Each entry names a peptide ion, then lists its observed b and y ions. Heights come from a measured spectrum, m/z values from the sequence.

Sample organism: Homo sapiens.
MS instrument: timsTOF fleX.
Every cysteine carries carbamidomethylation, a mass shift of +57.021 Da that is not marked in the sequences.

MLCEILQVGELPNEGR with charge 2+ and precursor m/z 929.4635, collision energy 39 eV
647.289/67 b(5)
814.405/18 y(7)
871.427/91 y(8)
888.432/77 b(7)
970.495/100 y(9)
987.500/58 b(8)
1098.554/19 y(10)

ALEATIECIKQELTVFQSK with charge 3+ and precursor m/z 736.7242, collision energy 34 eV
709.388/17 y(6)
805.416/15 y(13)^2
861.958/14 y(14)^2
912.482/16 y(15)^2
948.001/16 y(16)^2
951.515/16 y(8)
1001.497/6 b(9)
1012.522/100 y(17)^2
1079.573/3 y(9)
1129.592/3 b(10)

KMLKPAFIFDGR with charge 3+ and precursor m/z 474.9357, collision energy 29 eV
754.388/47 y(6)
816.480/41 b(7)
825.425/100 y(7)
922.478/38 y(8)
929.564/17 b(8)
1050.573/59 y(9)

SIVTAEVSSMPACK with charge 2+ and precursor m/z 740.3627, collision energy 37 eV
879.406/62 y(8)
1005.492/40 b(10)
1008.449/98 y(9)
1079.486/100 y(10)
1180.534/63 y(11)

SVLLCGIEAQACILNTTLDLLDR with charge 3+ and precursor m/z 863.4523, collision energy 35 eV
573.307/15 b(5)
845.473/93 y(7)
923.472/63 y(16)^2
943.492/70 b(9)
946.520/14 y(8)
1008.525/100 y(18)^2
1060.563/63 y(9)
1071.550/63 b(10)
1088.541/42 y(19)^2
1145.083/32 y(20)^2
1173.647/91 y(10)

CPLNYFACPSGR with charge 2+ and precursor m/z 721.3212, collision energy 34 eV
794.361/10 y(7)
795.349/24 b(6)
866.387/11 b(7)
957.425/40 y(8)
1026.417/20 b(8)
1071.468/100 y(9)
1184.552/21 y(10)

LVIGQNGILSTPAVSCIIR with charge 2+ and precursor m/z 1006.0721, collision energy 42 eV
795.472/10 b(8)
908.556/69 b(9)
915.508/52 y(8)
995.588/100 b(10)
1016.556/22 y(9)
1096.636/75 b(11)
1103.588/25 y(10)
1216.672/12 y(11)

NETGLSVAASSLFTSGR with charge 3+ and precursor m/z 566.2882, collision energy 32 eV
402.162/46 b(4)
727.386/24 y(15)^2
767.405/11 y(7)
843.421/44 b(9)
854.437/52 y(8)
925.474/100 y(9)
930.453/45 b(10)
996.511/86 y(10)

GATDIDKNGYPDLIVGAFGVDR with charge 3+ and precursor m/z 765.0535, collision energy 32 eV
573.251/29 b(6)
815.389/82 b(8)
820.431/29 y(8)
918.468/100 y(17)^2
933.515/60 y(9)
952.973/76 b(19)^2
1032.523/43 y(19)^2
1035.474/61 b(10)

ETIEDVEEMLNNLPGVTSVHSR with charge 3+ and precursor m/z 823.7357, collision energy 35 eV
583.817/29 y(11)^2
687.320/23 b(6)
816.362/38 b(7)
891.944/36 y(16)^2
939.501/33 y(9)
941.478/57 y(17)^2
945.405/38 b(8)
998.991/52 y(18)^2
1052.585/25 y(10)
1063.513/56 y(19)^2
1076.445/25 b(9)
1120.055/100 y(20)^2

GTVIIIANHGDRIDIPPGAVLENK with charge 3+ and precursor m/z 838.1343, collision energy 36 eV
843.470/85 b(16)^2
924.515/33 y(9)
958.503/93 y(18)^2
1015.045/69 y(19)^2
1037.599/100 y(10)